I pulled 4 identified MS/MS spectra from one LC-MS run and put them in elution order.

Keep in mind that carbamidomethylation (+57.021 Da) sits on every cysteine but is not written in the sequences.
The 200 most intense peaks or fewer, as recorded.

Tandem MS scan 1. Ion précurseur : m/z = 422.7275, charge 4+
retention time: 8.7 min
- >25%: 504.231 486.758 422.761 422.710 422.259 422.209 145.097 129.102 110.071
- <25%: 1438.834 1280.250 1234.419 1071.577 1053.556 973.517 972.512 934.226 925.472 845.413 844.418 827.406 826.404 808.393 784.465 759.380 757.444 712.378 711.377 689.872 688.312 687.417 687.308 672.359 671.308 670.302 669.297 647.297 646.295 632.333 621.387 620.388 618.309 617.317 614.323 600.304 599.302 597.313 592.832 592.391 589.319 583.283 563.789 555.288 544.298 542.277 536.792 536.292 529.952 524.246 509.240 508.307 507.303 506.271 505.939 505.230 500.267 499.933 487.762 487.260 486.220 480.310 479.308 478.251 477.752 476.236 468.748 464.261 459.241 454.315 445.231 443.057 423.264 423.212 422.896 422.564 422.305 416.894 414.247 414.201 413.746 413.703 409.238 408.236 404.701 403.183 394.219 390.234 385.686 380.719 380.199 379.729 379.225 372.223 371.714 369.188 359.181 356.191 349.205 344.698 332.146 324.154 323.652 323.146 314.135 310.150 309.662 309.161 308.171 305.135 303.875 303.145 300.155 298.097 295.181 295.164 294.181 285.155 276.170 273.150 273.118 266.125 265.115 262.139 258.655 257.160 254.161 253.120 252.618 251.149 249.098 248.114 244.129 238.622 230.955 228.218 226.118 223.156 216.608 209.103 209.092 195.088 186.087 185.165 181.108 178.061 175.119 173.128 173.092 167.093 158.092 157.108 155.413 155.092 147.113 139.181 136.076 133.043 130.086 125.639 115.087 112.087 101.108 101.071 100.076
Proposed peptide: TAHGHLVPDRVDKDK 99%
PTMs: none; Error: +0.4 ppm; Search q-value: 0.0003; Precursor neutral mass: 1686.881 Da
Fragment ions: 147.11 = y1 | 262.14 = y2 | 390.23 = y3 | 380.72 = y6^2 | 972.51 = y8 | 486.76 = y8^2 | 1071.58 = y9 | 536.29 = y9^2 | 592.83 = y10^2 | 689.87 = y12^2 | 505.94 = y13^3 | 173.09 = b2 | 310.15 = b3 | 504.23 = b5 | 252.62 = b5^2 | 617.32 = b6 | 309.16 = b6^2 | 129.10 = y1-H2O | 130.09 = y1-NH3 | 244.13 = y2-H2O | 372.22 = y3-H2O | 371.71 = y6-H2O^2 | 477.75 = y8-H2O^2 | 486.22 = b5-H2O | 599.30 = b6-H2O | 300.16 = b6-H2O^2 | 145.10 = a2 | 476.24 = a5 | 589.32 = a6 | 266.13 = int AHG | 308.17 = int GHL | 332.15 = int HGH | 369.19 = int PDR | 403.18 = int AHGH | 445.23 = int HGHL | 583.28 = int PDRVD | 711.38 = int PDRVDK | 101.11 = Imm-K | 110.07 = Imm-H | 112.09 = Imm-R-NH3 | 253.12 = b5^2 M+1 | 309.66 = b6^2 M+1 | 478.25 = y8-H2O^2 M+1 | 487.26 = y8^2 M+1 | 487.76 = y8^2 M+2 | 505.23 = b5 M+1 | 506.27 = y13^3 M+1 | 536.79 = y9^2 M+1 | 712.38 = int PDRVDK M+1 | 973.52 = y8 M+1
Likely interfering peptide: RPPGVLHCTTK (3+), giving 254.16 = b2 | 349.21 = y3 | 408.24 = b4 | 507.30 = b5 | 509.24 = y4 | 620.39 = b6 | 646.30 = y5 | 757.44 = b7 | 759.38 = y6

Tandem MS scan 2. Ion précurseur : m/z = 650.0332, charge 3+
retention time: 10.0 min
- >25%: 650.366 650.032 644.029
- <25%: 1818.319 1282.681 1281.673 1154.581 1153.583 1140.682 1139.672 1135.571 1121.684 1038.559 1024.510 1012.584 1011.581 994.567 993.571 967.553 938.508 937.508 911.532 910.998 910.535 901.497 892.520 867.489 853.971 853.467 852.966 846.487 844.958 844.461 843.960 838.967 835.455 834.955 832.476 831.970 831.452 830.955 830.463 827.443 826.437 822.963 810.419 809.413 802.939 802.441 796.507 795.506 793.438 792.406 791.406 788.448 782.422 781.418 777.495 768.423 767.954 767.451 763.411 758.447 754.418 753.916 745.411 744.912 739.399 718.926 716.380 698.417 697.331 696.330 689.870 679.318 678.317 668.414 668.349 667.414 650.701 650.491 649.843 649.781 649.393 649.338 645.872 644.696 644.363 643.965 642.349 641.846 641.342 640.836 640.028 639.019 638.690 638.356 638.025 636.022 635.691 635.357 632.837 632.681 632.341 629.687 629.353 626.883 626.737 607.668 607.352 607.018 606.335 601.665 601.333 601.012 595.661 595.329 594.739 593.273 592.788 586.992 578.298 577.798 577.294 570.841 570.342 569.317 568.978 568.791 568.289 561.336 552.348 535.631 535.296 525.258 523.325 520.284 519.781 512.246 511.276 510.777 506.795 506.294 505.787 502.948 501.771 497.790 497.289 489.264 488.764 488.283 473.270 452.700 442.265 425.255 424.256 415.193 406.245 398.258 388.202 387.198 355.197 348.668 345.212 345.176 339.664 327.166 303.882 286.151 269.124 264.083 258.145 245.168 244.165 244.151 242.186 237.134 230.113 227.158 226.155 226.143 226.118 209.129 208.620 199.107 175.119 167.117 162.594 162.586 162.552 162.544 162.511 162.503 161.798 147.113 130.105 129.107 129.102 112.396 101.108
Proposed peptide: EREPPSIKTDKPKPTPK 98%
PTMs: none; Error: -0.6 ppm; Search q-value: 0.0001; Precursor neutral mass: 1947.078 Da
Fragment ions: 147.11 = y1 | 244.17 = y2 | 345.21 = y3 | 442.27 = y4 | 667.41 = y6 | 795.51 = y7 | 398.26 = y7^2 | 910.54 = y8 | 1011.58 = y9 | 506.29 = y9^2 | 1139.67 = y10 | 570.34 = y10^2 | 626.88 = y11^2 | 718.93 = y13^2 | 767.45 = y14^2 | 831.97 = y15^2 | 607.02 = y16^3 | 286.15 = b2 | 415.19 = b3 | 512.25 = b4 | 696.33 = b6 | 348.67 = b6^2 | 809.41 = b7 | 937.51 = b8 | 1038.56 = b9 | 519.78 = b9^2 | 1153.58 = b10 | 577.29 = b10^2 | 1281.67 = b11 | 641.34 = b11^2 | 689.87 = b12^2 | 753.92 = b13^2 | 802.44 = b14^2 | 852.97 = b15^2 | 901.50 = b16^2 | 129.10 = y1-H2O | 226.16 = y2-H2O | 424.26 = y4-H2O | 552.35 = y5-H2O | 777.50 = y7-H2O | 892.52 = y8-H2O | 993.57 = y9-H2O | 497.29 = y9-H2O^2 | 561.34 = y10-H2O^2 | 758.45 = y14-H2O^2 | 822.96 = y15-H2O^2 | 269.12 = b2-NH3 | 678.32 = b6-H2O | 339.66 = b6-H2O^2 | 791.41 = b7-H2O | 510.78 = b9-H2O^2 | 1135.57 = b10-H2O | 568.29 = b10-H2O^2 | 632.34 = b11-H2O^2 | 744.91 = b13-H2O^2 | 793.44 = b14-H2O^2 | 843.96 = b15-H2O^2 | 387.20 = a3 | 781.42 = a7 | 644.03 = prec-H2O^3 | 650.03 = prec^3 | 199.11 = int PT | 242.19 = int IK | 327.17 = int KTD-H2O | 345.18 = int KTD | 473.27 = int KTDK | 523.33 = int PPSIK | 642.35 = int PSIKTD | 101.11 = Imm-K | 130.11 = y1-H2O M+1 | 227.16 = y2-H2O M+1 | 245.17 = y2 M+1 | 388.20 = a3 M+1 | 425.26 = y4-H2O M+1 | 497.79 = y9-H2O^2 M+1 | 506.80 = y9^2 M+1 | 511.28 = b9-H2O^2 M+1 | 520.28 = b9^2 M+1 | 568.79 = b10-H2O^2 M+1 | 570.84 = y10^2 M+1 | 577.80 = b10^2 M+1 | 578.30 = b10^2 M+2 | 607.35 = y16^3 M+1 | 632.84 = b11-H2O^2 M+1 | 641.85 = b11^2 M+1 | 644.36 = prec-H2O^3 M+1 | 644.70 = prec-H2O^3 M+2 | 650.37 = prec^3 M+1 | 650.70 = prec^3 M+2 | 668.41 = y6 M+1 | 679.32 = b6-H2O M+1 | 697.33 = b6 M+1 | 745.41 = b13-H2O^2 M+1 | 754.42 = b13^2 M+1 | 767.95 = y14^2 M+1 | 782.42 = a7 M+1 | 792.41 = b7-H2O M+1 | 796.51 = y7 M+1 | 802.94 = b14^2 M+1 | 810.42 = b7 M+1 | 832.48 = y15^2 M+1 | 844.46 = b15-H2O^2 M+1 | 844.96 = b15-H2O^2 M+2 | 853.47 = b15^2 M+1 | 853.97 = b15^2 M+2 | 911.53 = y8 M+1 | 938.51 = b8 M+1 | 994.57 = y9-H2O M+1 | 1012.58 = y9 M+1 | 1140.68 = y10 M+1 | 1154.58 = b10 M+1 | 1282.68 = b11 M+1

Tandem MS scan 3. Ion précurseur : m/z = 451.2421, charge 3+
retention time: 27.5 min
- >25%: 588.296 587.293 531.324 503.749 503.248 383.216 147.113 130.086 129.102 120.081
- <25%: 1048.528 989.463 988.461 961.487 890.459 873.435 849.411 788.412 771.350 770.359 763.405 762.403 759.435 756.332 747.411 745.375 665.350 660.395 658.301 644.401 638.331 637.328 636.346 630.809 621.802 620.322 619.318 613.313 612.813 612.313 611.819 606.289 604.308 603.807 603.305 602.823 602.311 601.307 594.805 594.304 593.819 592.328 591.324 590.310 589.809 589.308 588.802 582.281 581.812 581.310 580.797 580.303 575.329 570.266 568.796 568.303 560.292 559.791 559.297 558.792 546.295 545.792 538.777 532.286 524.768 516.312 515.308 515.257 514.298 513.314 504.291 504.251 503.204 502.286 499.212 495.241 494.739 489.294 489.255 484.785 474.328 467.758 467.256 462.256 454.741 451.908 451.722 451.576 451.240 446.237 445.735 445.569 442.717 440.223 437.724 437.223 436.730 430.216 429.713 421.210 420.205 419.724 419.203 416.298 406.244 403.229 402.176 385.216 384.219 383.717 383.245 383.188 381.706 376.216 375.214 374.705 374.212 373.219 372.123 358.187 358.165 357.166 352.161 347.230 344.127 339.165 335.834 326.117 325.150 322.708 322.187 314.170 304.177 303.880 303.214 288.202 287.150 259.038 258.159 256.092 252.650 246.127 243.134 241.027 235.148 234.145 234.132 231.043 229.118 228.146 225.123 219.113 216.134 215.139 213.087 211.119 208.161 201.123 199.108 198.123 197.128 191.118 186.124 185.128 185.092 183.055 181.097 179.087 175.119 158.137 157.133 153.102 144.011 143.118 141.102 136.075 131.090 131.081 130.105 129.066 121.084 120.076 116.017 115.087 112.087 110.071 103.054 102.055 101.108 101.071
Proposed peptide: FARPDFRDISK 99%
PTMs: none; Error: +0.0 ppm; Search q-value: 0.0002; Precursor neutral mass: 1350.704 Da
Fragment ions: 147.11 = y1 | 234.15 = y2 | 347.23 = y3 | 462.26 = y4 | 383.22 = y6^2 | 489.26 = y8^2 | 602.82 = y10^2 | 219.11 = b2 | 375.21 = b3 | 587.29 = b5 | 890.46 = b7 | 445.74 = b7^2 | 503.25 = b8^2 | 559.79 = b9^2 | 603.31 = b10^2 | 129.10 = y1-H2O | 130.09 = y1-NH3 | 216.13 = y2-H2O | 747.41 = y6-H2O | 374.21 = y6-H2O^2 | 374.71 = y6-NH3^2 | 558.79 = y9-NH3^2 | 593.82 = y10-H2O^2 | 358.19 = b3-NH3 | 570.27 = b5-NH3 | 873.44 = b7-NH3 | 436.73 = b7-H2O^2 | 437.22 = b7-NH3^2 | 988.46 = b8-NH3 | 494.74 = b8-NH3^2 | 594.30 = b10-H2O^2 | 191.12 = a2 | 559.30 = a5 | 445.57 = prec-NH3^3 | 451.24 = prec^3 | 185.09 = int PD-CO | 201.12 = int IS | 213.09 = int PD | 228.15 = int AR | 229.12 = int DI | 304.18 = int FR | 385.22 = int RDI | 419.20 = int DFR | 440.22 = int ARPD | 532.29 = int FRDI | 101.11 = Imm-K | 112.09 = Imm-R-NH3 | 120.08 = Imm-F | 121.08 = Imm-F M+1 | 130.11 = y1-H2O M+1 | 131.09 = y1-NH3 M+1 | 235.15 = y2 M+1 | 376.22 = b3 M+1 | 383.72 = y6^2 M+1 | 384.22 = y6^2 M+2 | 420.21 = int DFR M+1 | 421.21 = int DFR M+2 | 437.72 = b7-NH3^2 M+1 | 446.24 = b7^2 M+1 | 451.58 = prec^3 M+1 | 451.91 = prec^3 M+2 | 495.24 = b8-NH3^2 M+1 | 503.75 = b8^2 M+1 | 504.25 = b8^2 M+2 | 560.29 = b9^2 M+1 | 588.30 = b5 M+1 | 594.81 = b10-H2O^2 M+1 | 603.81 = b10^2 M+1 | 604.31 = b10^2 M+2 | 989.46 = b8-NH3 M+1

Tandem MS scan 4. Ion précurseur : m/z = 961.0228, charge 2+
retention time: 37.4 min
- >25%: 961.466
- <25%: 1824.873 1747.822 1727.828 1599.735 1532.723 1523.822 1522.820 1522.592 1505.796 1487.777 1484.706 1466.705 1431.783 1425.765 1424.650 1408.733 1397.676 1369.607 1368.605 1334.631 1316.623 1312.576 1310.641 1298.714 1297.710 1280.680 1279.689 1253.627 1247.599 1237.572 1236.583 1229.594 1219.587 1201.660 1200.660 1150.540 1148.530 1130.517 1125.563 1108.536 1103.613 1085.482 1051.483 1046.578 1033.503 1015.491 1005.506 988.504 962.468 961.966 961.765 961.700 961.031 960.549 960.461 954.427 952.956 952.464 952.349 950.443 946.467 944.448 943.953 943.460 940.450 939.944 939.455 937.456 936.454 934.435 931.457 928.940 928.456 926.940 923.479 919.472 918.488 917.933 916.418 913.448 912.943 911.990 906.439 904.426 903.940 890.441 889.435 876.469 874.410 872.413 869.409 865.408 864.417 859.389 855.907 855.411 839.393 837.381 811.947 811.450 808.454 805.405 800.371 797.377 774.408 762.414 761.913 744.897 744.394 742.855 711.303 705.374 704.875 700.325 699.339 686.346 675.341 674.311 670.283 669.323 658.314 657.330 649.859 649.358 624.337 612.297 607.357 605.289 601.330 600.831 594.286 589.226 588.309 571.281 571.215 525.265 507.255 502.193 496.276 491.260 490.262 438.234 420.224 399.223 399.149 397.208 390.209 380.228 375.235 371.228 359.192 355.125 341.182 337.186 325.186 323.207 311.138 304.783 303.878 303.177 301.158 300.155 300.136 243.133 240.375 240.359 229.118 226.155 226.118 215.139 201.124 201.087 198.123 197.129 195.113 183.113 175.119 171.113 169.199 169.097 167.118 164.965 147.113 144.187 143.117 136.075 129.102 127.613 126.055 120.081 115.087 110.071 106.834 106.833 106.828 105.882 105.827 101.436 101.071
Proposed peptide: VAEVPQPPGKITVDDVTR 99%
PTMs: none; Error: -0.3 ppm; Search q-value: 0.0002; Precursor neutral mass: 1920.031 Da
Fragment ions: 175.12 = y1 | 375.24 = y3 | 490.26 = y4 | 605.29 = y5 | 805.41 = y7 | 918.49 = y8 | 1046.58 = y9 | 1103.61 = y10 | 1200.66 = y11 | 600.83 = y11^2 | 1297.71 = y12 | 649.36 = y12^2 | 1425.77 = y13 | 1522.82 = y14 | 761.91 = y14^2 | 811.45 = y15^2 | 171.11 = b2 | 300.16 = b3 | 399.22 = b4 | 496.28 = b5 | 624.34 = b6 | 1431.78 = b14 | 686.35 = y6-H2O | 1279.69 = y12-H2O | 1408.73 = y13-NH3 | 704.88 = y13-NH3^2 | 1505.80 = y14-NH3 | 143.12 = a2 | 371.23 = a4 | 325.19 = int VPQ | 380.23 = int PPGK | 397.21 = int AEVP | 420.22 = int PQPP | 101.07 = Imm-Q | 301.16 = b3 M+1 | 491.26 = y4 M+1 | 601.33 = y11^2 M+1 | 649.86 = y12^2 M+1 | 705.37 = y13-NH3^2 M+1 | 762.41 = y14^2 M+1 | 811.95 = y15^2 M+1 | 1201.66 = y11 M+1 | 1298.71 = y12 M+1 | 1523.82 = y14 M+1

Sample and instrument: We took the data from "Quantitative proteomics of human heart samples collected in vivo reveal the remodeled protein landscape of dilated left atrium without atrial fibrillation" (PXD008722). The sample derives from Homo sapiens. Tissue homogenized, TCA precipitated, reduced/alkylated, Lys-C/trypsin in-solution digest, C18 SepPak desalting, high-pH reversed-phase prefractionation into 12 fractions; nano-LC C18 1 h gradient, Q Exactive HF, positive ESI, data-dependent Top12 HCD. Digestion: trypsin. Fragment ions were generated by HCD.